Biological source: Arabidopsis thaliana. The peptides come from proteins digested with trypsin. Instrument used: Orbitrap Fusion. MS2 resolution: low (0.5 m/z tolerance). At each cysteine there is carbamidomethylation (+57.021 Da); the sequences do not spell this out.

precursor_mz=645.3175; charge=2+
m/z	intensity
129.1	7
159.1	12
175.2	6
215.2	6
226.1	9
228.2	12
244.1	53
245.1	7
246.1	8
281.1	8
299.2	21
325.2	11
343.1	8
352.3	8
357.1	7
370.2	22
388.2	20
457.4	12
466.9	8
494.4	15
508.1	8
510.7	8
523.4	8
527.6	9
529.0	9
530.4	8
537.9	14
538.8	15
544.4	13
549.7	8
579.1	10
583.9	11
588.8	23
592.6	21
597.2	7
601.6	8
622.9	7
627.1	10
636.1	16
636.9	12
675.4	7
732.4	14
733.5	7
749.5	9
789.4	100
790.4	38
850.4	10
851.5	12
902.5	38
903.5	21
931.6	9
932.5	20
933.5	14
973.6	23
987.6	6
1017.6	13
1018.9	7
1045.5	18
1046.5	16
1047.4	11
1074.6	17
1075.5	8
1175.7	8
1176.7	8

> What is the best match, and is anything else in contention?
SASAAIGGMSPANR (confidence 99%)

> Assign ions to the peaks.
159.1: b2, 175.2: y1, 228.2: b3-H2O, 246.1: b3, 299.2: b4-H2O, 370.2: b5-H2O, 388.2: b5, 457.4: y4, 530.4: a7, 544.4: y5, 597.2: b8-H2O, 675.4: y6, 732.4: y7, 733.5: y7 iso1, 789.4: y8, 790.4: y8 iso1, 902.5: y9, 903.5: y9 iso1, 973.6: y10